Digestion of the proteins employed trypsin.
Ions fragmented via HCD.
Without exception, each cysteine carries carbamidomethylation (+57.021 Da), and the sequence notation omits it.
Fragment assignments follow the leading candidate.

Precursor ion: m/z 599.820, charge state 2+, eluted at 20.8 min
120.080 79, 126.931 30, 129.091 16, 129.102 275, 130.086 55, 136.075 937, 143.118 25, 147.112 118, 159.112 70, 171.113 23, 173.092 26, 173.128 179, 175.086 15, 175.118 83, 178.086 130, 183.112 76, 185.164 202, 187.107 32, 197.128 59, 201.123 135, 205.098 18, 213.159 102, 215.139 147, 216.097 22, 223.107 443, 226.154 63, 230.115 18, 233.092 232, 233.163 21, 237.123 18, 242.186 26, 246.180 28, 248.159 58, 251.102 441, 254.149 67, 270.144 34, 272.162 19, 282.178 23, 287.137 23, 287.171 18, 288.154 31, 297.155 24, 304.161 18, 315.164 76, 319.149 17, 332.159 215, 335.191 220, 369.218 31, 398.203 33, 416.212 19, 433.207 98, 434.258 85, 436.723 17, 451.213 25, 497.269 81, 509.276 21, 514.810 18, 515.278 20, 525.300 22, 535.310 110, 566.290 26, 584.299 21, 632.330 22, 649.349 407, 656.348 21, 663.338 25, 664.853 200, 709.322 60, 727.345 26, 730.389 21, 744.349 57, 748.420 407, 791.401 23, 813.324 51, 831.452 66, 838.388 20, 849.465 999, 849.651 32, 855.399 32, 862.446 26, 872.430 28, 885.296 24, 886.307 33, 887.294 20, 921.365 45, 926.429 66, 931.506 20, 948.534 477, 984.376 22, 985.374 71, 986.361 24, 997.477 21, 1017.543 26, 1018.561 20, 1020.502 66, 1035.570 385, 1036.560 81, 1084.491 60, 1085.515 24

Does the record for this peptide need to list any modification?
The answer is no.

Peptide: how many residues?
The peptide is 11 residues long.

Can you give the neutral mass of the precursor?
1197.625 Da, i.e. (m/z − 1.00728) × 2.

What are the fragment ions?
y1 147.112, y2 248.159, y3 335.191, y4 434.258, y5 535.310, y6 649.349, y7 748.420, y8 849.465, y9 948.534, y10 1035.570, b2 251.102, b4 451.213, y1-H2O 129.102, y1-NH3 130.086, y6-NH3 632.330, y8-H2O 831.452, y9-NH3 931.506, y10-H2O 1017.543, y10-H2O++ 509.276, b2-H2O 233.092, b3-H2O 332.159, b4-H2O 433.207, a2 223.107, int SV-CO 159.112, int VT-CO 173.128, int VT-H2O 183.112, int SV 187.107, int VT 201.123, int NT 216.097, int SVT-H2O 270.144, int SVT 288.154, int TVN-H2O 297.155, int TVN 315.164, int TVNT 416.212, imm. Y 136.075

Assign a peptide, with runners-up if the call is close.
#1 YSVTVNTVSTK [99%]